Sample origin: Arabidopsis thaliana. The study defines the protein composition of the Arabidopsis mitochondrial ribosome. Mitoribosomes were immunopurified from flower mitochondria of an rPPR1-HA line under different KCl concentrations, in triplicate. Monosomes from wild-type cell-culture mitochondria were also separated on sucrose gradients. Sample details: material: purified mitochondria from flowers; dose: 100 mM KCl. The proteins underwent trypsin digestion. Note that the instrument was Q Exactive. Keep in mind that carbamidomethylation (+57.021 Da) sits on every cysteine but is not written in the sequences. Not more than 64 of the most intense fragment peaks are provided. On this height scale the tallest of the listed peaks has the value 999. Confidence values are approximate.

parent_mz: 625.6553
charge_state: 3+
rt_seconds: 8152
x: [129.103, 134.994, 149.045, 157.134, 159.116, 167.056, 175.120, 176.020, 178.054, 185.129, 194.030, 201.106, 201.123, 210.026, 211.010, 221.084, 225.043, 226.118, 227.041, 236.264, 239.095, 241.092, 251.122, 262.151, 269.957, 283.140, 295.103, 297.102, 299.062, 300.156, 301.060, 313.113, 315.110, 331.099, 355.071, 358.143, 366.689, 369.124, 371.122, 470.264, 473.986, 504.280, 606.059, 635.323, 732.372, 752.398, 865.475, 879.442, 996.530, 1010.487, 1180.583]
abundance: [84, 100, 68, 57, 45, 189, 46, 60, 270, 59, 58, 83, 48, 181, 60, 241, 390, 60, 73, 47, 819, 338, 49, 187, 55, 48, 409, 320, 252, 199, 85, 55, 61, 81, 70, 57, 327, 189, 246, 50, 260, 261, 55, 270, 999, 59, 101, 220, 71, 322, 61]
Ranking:
1. ALDLGPQGIMFPMIESR, 0.99
PTMs: none
Formula: C83H135N21O24S2
Calculated mass: 1873.9430 Da
Precursor error: +0.6 ppm
Intensity explained: 38%
Observed mass: 1873.944 Da
Marked peaks: [(157.13, "a2"), (175.12, "y1"), (185.13, "b2"), (262.15, "y2"), (283.14, "internal GPQ"), (300.16, "b3"), (366.69, "y6^2"), (470.26, "b5"), (504.28, "y4"), (635.32, "y5"), (732.37, "y6"), (752.40, "b8"), (865.48, "b9"), (879.44, "y7"), (996.53, "b10"), (1010.49, "y8"), (1180.58, "y10")]